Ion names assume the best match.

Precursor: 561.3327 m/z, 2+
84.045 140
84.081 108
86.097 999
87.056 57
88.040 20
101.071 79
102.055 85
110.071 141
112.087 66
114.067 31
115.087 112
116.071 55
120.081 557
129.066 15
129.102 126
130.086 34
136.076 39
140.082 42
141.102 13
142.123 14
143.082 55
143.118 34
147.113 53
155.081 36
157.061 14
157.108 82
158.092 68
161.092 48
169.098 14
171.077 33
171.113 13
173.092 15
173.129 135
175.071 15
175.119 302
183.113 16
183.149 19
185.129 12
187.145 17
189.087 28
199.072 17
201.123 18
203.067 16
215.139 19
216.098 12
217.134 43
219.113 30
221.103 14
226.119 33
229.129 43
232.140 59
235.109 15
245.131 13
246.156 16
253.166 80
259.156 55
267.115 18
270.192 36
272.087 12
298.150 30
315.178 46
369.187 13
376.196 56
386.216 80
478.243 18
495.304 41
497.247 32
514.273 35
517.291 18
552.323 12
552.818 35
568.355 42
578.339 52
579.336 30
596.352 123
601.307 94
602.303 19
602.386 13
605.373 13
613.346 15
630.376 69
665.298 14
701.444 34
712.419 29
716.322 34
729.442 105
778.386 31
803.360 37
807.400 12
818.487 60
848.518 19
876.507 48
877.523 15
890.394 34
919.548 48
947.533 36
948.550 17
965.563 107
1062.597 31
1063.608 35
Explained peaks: 175.119: y1 | 246.156: y2 | 605.373: y5 | 818.487: y8 | 965.563: y9 | 517.291: b5 | 630.376: b6 | 729.442: b7 | 876.507: b8 | 947.533: b9 | 157.108: y1-H2O | 158.092: y1-NH3 | 229.129: y2-NH3 | 376.196: y3-NH3 | 613.346: b6-NH3 | 712.419: b7-NH3 | 701.444: a7 | 848.518: a8 | 919.548: a9 | 552.323: prec-H2O++ | 552.818: prec-NH3++ | 219.113: int(FA) | 86.097: imm(L/I) | 112.087: imm(R-NH3) | 120.081: imm(F)
Possible sequences: {"RFGGVLVFAR": 0.99}
Molecular formula: C53H84N16O11
Precursor mass error: +0.3 ppm
Bonds covered: 7 of 9
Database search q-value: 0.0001

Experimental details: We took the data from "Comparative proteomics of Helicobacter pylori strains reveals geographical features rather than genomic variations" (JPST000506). Experimental condition: organism: Helicobacter pylori. Peptides were produced with trypsin as the protease.